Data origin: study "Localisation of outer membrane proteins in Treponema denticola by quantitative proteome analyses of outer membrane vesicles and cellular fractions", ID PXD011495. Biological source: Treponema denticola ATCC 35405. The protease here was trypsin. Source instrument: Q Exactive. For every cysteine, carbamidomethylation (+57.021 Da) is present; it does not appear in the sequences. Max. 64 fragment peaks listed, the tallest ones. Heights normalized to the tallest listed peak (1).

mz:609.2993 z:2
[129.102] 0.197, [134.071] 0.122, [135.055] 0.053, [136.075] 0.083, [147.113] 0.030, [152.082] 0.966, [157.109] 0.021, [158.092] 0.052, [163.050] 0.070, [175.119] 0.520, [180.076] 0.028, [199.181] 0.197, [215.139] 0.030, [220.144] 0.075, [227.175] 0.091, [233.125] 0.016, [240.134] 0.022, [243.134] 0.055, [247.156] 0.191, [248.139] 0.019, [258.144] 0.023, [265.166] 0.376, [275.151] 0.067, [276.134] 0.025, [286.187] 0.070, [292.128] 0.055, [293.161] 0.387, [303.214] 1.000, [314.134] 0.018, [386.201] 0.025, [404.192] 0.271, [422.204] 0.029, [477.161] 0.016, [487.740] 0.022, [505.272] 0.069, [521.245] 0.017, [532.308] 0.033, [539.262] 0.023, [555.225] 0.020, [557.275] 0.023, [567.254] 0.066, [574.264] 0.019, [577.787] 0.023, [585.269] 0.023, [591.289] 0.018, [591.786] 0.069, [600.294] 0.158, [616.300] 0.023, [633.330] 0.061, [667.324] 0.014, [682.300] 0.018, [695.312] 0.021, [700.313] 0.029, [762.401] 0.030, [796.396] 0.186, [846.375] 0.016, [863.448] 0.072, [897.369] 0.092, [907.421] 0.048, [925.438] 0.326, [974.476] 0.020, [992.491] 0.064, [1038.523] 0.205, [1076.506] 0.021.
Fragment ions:
175.119  y1
303.214  y2
505.272  y4
633.330  y5
796.396  y6
925.438  y7
1038.523  y8
180.076  b1
293.161  b2
422.204  b3
585.269  b4
157.109  y1-H2O
158.092  y1-NH3
286.187  y2-NH3
616.300  y5-NH3
907.421  y7-H2O
275.151  b2-H2O
404.192  b3-H2O
567.254  b4-H2O
695.312  b5-H2O
897.369  b7-H2O
152.082  a1
265.166  a2
557.275  a4
600.294  precursor-H2O++
215.139  int LE-CO
243.134  int LE
292.128  int YQ
136.075  imm Y
Top hit: [+42.0106]-HLEYQSDKR
ID confidence: 0.80